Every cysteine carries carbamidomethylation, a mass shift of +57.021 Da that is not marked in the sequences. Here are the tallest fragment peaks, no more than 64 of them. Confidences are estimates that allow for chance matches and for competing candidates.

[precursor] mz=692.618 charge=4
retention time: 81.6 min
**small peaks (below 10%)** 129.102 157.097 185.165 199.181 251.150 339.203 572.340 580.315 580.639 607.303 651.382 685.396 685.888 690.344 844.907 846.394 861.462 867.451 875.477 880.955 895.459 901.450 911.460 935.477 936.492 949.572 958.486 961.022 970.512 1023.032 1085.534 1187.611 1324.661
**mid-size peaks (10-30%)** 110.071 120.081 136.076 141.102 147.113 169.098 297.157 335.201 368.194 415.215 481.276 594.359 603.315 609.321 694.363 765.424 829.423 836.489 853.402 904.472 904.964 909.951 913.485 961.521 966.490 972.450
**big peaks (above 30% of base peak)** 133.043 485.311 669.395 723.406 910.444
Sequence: PAQALLELLLEDHHSASLCPSPLQK, probability 99%
Modifications: only the fixed ones
Chemical formula: C122H199N33O38S
Monoisotopic mass: 2766.4375 Da
Intensity explained: 69%
Bond coverage: 18 of 24
From protein: Zinc finger FYVE domain-containing protein 26 (Zfyve26, Q5DU37)
Protein's organism: Mus musculus
Observed mass: 2766.443 Da
Peaks accounted for:
- 110.071: imm. H
- 129.102: y1-H2O
- 133.043: imm. C(cam)
- 141.102: a2
- 147.113: y1
- 169.098: b2
- 297.157: b3
- 335.201: y6^2+
- 339.203: internal PLQ
- 368.194: b4
- 415.215: y7^2+
- 481.276: b5
- 485.311: y4
- 572.340: y5
- 580.315: b16^3+
- 594.359: b6
- 609.321: b17^3+
- 651.382: y6-H2O
- 669.395: y6
- 723.406: b7
- 829.423: y7
- 836.489: b8
- 853.402: y15^2+
- 904.472: b17-H2O^2+
- 904.964: b17-NH3^2+
- 909.951: y16^2+
- 913.485: b17^2+
- 949.572: b9
- 961.022: b18-H2O^2+
- 961.521: b18-H2O^2+ isotope
- 966.490: y17^2+
- 1023.032: y18^2+
- 1187.611: y11
- 1324.661: y12

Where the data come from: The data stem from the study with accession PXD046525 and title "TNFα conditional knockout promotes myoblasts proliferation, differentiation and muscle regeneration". This one is from Mus musculus. The sample: material: primary myoblasts; genotype: floxed control (Tnf flox); time: 2 days differentiation; extract: nuclear protein fraction. The proteins were cleaved with trypsin. How were the spectra acquired? On Orbitrap Exploris 480, using HCD.